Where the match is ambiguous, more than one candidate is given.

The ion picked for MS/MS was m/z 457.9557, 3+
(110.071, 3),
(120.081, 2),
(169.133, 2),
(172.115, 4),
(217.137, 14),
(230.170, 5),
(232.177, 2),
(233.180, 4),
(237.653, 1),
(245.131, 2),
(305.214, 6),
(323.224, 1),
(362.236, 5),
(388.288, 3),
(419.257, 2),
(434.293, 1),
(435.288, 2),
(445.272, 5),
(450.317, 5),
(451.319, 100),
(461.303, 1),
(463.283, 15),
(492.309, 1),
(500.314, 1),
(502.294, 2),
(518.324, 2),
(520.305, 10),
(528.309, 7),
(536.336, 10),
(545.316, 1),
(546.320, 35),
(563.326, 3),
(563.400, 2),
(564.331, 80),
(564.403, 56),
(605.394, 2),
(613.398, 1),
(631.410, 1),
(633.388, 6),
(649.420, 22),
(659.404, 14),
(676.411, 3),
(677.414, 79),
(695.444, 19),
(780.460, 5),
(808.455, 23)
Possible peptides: {"[TMTpro]-GTTLMIK[TMTpro]": "very high"}
Mods: a TMTpro tag on the N-terminus and a TMTpro tag on K7 | Chemical formula: C49[13C]14H112N10[15N]4O16S | Theoretical neutral mass: 1370.8453 Da | Precursor mass error: +0.0 ppm | Cleavages seen: 6 of 6 | Source protein: Trafficking protein particle complex subunit 5 (Trappc5, B0BNE3) | Protein positions: 281-287
Interpreted peaks:
(110.071, 3) (?),
(120.081, 2) (?),
(169.133, 2) (?),
(172.115, 4) (?),
(217.137, 14) (internal-LM-CO),
(230.170, 5) (?),
(232.177, 2) (?),
(233.180, 4) (?),
(237.653, 1) (?),
(245.131, 2) (internal-LM),
(305.214, 6) (tag ion),
(323.224, 1) (?),
(362.236, 5) (b1),
(388.288, 3) (?),
(419.257, 2) (?),
(434.293, 1) (y1-NH3),
(435.288, 2) (a2),
(445.272, 5) (b2-H2O),
(450.317, 5) (?),
(451.319, 100) (y1),
(461.303, 1) (?),
(463.283, 15) (b2),
(492.309, 1) (?),
(500.314, 1) (?),
(502.294, 2) (?),
(518.324, 2) (?),
(520.305, 10) (?),
(528.309, 7) (?),
(536.336, 10) (a3),
(545.316, 1) (?),
(546.320, 35) (b3-H2O),
(563.326, 3) (?),
(563.400, 2) (?),
(564.331, 80) (b3),
(564.403, 56) (y2),
(605.394, 2) (?),
(613.398, 1) (?),
(631.410, 1) (?),
(633.388, 6) (?),
(649.420, 22) (a4),
(659.404, 14) (b4-H2O),
(676.411, 3) (?),
(677.414, 79) (b4),
(695.444, 19) (y3),
(780.460, 5) (a5),
(808.455, 23) (b5)

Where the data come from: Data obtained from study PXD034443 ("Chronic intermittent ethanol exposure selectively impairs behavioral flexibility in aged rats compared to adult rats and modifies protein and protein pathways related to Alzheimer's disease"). Sample from Rattus norvegicus. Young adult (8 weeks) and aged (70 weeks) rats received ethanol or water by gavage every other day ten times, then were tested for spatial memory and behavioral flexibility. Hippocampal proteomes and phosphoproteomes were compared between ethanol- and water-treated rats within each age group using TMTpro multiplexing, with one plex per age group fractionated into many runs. Conditions of this sample: material: hippocampus; time: aged (70 weeks old at start); tmt mix: ethanol gavage and water gavage rats; fraction: 16. Cleaved with trypsin. Data were collected on Q Exactive HF.